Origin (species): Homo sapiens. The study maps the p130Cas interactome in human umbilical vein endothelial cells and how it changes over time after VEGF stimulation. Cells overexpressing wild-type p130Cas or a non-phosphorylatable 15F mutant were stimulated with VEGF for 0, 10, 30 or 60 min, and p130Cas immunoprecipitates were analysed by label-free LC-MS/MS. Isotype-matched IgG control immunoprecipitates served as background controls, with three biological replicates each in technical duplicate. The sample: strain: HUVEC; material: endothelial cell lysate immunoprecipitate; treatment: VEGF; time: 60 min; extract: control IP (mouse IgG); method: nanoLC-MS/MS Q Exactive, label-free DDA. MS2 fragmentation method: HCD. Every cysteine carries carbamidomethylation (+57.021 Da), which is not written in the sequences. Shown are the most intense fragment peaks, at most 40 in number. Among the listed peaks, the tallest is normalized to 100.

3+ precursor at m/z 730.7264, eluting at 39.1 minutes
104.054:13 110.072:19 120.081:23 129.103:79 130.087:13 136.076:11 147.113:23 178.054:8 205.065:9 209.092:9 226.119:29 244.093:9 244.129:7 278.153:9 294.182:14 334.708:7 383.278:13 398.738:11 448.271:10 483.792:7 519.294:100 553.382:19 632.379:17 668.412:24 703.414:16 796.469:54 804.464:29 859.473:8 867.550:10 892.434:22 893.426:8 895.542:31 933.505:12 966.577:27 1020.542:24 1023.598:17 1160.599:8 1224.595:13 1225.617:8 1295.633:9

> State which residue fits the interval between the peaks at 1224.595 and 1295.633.
Gap of 71.038 observed, consistent with residue mass 71.037 for alanine (A).

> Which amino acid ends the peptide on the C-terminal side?
Lysine (K)

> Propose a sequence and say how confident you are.
RIIGLDQVAGM(+15.99)SETALPGAFK (firm)

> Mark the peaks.
imm. M	104.054
imm. F	120.081
y1-H2O	129.103
y1-NH3	130.087
y1	147.113
GM(+15.99) internal	205.065
PGA internal	226.119
DQ internal	244.093
y2	294.182
b6 2+	334.708
b3	383.278
b7 2+	398.738
b8 2+	448.271
b9 2+	483.792
y5	519.294
b5	553.382
y6	632.379
b6	668.412
y7	703.414
b7	796.469
y8	804.464
b8	895.542
y9	933.505
b9	966.577
y10	1020.542
b10	1023.598
y12-CH4SO	1160.599
y12	1224.595
y13	1295.633